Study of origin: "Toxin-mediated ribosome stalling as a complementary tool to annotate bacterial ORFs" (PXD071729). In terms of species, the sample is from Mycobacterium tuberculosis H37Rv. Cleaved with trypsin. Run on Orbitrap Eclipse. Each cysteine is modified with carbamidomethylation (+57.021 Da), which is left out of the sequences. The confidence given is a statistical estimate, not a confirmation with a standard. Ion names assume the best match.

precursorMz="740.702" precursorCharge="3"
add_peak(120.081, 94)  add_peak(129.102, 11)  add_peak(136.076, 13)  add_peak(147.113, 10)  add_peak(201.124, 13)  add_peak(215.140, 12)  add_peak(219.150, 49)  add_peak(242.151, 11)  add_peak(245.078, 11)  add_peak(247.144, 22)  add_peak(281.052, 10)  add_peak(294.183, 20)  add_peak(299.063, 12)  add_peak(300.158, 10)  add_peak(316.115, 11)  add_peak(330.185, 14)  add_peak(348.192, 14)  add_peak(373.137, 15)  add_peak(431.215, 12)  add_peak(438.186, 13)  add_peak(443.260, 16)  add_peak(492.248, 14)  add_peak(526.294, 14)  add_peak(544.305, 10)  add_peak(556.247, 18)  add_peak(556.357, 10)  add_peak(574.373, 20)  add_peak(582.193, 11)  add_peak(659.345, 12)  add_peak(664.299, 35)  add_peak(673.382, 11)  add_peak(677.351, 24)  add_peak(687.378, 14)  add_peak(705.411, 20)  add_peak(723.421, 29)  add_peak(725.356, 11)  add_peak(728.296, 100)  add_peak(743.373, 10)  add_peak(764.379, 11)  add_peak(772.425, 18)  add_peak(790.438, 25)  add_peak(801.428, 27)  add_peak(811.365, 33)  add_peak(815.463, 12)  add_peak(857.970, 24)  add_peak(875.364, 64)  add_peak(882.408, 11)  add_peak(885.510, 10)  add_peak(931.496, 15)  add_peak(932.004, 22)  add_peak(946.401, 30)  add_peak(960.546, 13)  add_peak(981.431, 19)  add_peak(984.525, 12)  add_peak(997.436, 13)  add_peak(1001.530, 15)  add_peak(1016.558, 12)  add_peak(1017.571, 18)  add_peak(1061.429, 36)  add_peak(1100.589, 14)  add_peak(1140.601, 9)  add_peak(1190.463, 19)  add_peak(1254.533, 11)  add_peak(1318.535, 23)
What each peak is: 147.113 -> y1 +K; 764.379 -> y7; 981.431 -> y9 +GC; 1140.601 -> b11; 129.102 -> y1-H2O
Putative peptide: LGLEPGMTLLDVGCGWGSVMK [60%]
Observed mass: 2219.084 Da
Apparently also in the isolation window: FVTLTDILGAEDAFGDM[+15.9949]DFK (3+, m/z 741.02): 247.144 -> b2; 294.183 -> y2; 348.192 -> b3; 556.247 -> y4; 677.351 -> b6; 728.296 -> y6; 790.438 -> b7; 875.364 -> y7; 946.401 -> y8; 960.546 -> b9; 1061.429 -> y9; 1190.463 -> y10